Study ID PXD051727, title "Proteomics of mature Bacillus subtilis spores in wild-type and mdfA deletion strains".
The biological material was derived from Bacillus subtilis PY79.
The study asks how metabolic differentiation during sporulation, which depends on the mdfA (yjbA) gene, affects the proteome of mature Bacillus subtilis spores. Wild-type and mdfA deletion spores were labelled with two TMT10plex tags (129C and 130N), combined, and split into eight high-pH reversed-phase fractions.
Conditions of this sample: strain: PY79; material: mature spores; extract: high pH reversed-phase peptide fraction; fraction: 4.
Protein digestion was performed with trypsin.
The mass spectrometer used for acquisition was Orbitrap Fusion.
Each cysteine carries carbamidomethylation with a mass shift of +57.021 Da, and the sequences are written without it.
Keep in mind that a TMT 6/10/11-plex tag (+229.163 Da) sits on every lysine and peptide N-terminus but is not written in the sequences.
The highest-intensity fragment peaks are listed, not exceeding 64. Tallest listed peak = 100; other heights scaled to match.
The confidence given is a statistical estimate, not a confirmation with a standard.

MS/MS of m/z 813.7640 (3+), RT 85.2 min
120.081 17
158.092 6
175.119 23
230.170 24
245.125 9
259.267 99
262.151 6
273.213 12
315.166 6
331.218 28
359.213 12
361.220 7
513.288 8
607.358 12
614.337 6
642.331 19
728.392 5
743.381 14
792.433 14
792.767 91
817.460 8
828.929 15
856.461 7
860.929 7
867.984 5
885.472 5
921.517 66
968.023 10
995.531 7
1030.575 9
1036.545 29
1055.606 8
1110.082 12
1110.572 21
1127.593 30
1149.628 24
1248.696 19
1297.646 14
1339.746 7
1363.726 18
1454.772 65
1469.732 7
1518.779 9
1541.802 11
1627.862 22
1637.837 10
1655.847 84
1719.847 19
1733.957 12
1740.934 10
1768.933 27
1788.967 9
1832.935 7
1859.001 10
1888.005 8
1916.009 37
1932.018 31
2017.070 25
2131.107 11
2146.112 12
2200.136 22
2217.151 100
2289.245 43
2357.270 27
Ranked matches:
1) EM[Oxidation]AETLRDVIDSNIFVVSR (0.99)
Molecular formula: C102[13C]4H176N27[15N]O35S | Error: +1.0 ppm | From protein: Global transcriptional regulator CodY (codY, P39779) | Protein positions: 26-44 | Order taken from the database: M2-E4, T5-R7, S12-N13, F15-V16
Fragment annotation: [(1655.847, "b13-CH4SO"), (921.517, "y8"), (1454.772, "b11-CH4SO"), (1916.009, "b15-CH4SO"), (1127.593, "b8-CH4SO"), (1036.545, "y9"), (331.218, "a1"), (1768.933, "b14-CH4SO"), (2017.070, "y18-CH4SO"), (1149.628, "y10"), (230.170, "cleaved tag"), (175.119, "y1"), (1719.847, "b13"), (642.331, "b4-CH4SO"), (1248.696, "y11"), (1363.726, "y12"), (120.081, "immonium F"), (743.381, "b5-CH4SO"), (792.433, "prec-CH4SO^3"), (1733.957, "y15"), (607.358, "y5"), (359.213, "b1"), (1541.802, "b12-CH4SO"), (245.125, "y2-NH3"), (1518.779, "b11"), (817.460, "y7-NH3"), (513.288, "b3-CH4SO"), (1339.746, "b10-CH4SO"), (361.220, "y3"), (1832.935, "b14"), (856.461, "b6-CH4SO"), (262.151, "y2"), (158.092, "y1-NH3"), (315.166, "internal-SNI")]